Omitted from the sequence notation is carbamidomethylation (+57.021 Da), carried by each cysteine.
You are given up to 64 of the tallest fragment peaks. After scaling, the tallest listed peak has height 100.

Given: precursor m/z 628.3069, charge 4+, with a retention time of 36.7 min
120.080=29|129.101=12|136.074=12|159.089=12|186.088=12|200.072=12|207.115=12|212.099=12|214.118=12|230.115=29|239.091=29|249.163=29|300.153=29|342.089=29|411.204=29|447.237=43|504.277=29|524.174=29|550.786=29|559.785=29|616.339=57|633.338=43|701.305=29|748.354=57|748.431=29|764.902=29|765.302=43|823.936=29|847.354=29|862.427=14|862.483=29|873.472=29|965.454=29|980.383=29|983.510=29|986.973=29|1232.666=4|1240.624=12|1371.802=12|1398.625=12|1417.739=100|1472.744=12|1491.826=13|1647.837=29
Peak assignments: 447.237 y4, 633.338 y6 +SV, 748.354 y7 +D, 559.785 y10++ +EKL, 616.339 y11++ +L, 1417.739 y12 +W, 823.936 y14++ +TQ, 873.472 y15++ +V, 765.302 b6, 550.786 y10-H2O++, 764.902 y13-NH3++, 986.973 y17-NH3++, 249.163 a2, 186.088 internal-NA, 230.115 internal-TQ, 136.074 immonium Y, 159.089 immonium W
Best hit: IYEDDEVTQWLEKLDSVSNAR, good, 90%
Modified residues: none
Theoretical neutral mass: 2509.1973 Da
Precursor mass error: +0.5 ppm
Explained intensity: 52%
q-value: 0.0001
Measured neutral mass: 2509.198 Da
Residues the ladder does not order: I1-E6, T8-Q9, E12-L14, S16-V17, S18-R21

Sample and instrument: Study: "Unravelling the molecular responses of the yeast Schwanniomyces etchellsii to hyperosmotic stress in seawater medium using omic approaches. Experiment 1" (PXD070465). Enzymatic digestion was performed using trypsin. Note that the instrument was TripleTOF 6600+.